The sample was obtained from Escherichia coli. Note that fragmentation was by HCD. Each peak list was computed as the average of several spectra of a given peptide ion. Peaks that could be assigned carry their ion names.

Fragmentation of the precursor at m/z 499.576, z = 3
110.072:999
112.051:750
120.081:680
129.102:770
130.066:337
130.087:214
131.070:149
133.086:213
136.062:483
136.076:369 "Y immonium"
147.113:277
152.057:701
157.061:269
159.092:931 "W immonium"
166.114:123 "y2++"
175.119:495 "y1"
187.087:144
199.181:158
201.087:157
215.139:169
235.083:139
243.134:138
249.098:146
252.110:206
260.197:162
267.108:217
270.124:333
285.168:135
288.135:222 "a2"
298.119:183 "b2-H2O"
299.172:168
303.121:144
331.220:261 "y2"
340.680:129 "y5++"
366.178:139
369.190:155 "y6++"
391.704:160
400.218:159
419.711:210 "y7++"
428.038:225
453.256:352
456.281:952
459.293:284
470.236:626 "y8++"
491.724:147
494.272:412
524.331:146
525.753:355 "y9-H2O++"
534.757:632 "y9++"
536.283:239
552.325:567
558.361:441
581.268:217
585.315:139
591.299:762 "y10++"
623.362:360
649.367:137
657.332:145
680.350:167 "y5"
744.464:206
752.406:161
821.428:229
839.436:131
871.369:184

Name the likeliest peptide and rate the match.
EWLETTGAYDRR
How sure: secure